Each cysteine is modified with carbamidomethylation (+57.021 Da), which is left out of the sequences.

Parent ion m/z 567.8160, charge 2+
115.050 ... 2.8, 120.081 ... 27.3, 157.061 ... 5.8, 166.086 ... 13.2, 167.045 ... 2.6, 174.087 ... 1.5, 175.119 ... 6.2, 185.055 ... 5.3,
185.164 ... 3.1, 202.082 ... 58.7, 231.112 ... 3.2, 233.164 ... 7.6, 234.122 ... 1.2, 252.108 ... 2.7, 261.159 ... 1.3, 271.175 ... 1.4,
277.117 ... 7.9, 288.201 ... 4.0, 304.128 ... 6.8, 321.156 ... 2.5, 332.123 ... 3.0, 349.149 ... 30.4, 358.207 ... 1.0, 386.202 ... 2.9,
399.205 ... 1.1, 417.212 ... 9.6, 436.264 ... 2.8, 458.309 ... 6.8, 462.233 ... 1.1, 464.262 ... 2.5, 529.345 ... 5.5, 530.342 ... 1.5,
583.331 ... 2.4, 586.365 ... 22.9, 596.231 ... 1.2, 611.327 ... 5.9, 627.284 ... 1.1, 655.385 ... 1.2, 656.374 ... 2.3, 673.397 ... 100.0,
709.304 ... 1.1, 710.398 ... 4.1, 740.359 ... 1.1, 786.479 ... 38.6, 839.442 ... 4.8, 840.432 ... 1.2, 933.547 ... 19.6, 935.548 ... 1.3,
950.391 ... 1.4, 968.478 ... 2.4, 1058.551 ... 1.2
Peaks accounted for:
175.119 y1 +R
288.201 y2 +L
458.309 y4 +GI
529.345 y5 +A
586.365 y6 +G
673.397 y7 +S
786.479 y8 +I
933.547 y9 +F
202.082 b2 +SN
349.149 b3 +F
462.233 b4 +I
271.175 y2-17
655.385 y7-18
656.374 y7-17
185.055 b2-17
332.123 b3-17
174.087 a2
321.156 a3
233.164 internal FI-28
261.159 internal FI
120.081 imm(F)
Best candidate: SNFISGAGILR (near certain)
Modifications: none
Molecular formula: C50H83N15O15
Calculated mass: 1133.6193 Da
Share of listed intensity explained: 78%
Cleavages seen: 8 of 10
Protein match: Tropomodulin-1 (TMOD1, P28289)
Residues: 261-271
Species: Homo sapiens
Precursor neutral mass: 1133.617 Da

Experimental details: Sample: Homo sapiens. The technique used to fragment the peptides was HCD.